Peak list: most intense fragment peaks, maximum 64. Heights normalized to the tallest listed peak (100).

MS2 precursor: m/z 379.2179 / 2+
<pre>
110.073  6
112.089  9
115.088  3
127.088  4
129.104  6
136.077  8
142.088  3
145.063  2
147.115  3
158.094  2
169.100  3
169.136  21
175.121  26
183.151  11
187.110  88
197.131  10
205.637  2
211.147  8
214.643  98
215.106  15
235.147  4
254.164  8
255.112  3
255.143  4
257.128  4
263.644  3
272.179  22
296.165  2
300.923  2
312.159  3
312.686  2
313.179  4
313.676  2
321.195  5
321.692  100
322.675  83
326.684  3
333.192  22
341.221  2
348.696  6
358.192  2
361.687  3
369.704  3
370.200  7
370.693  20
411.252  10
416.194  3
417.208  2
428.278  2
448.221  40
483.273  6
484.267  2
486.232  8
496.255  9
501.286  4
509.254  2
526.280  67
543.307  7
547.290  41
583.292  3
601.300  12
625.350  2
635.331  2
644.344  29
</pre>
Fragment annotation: y1 +R (175.121), y3 +GT (333.192), y4 +D (448.221), y5 +V (547.290), y6 +P (644.344), y6++ (322.675), b2 +LP (211.147), y1-NH3 (158.094), a2 (183.151), int. PVD (312.159), imm. R-NH3 (112.089)
Interpretation: LPVDGTR
Reliability: near certain
Theoretical neutral mass: 756.4130 Da
Mass error: +10.9 ppm
Share of listed intensity explained: 31%
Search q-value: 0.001
Neutral mass: 756.421 Da
Stretches of unproven order: G5-T6

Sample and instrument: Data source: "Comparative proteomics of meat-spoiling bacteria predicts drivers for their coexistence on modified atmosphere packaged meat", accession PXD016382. Experimental condition: material: bacterial cells; medium: meat simulation medium; time: exponential growth phase. Peptides were produced with trypsin as the protease. Acquired on Q Exactive HF-X with HCD.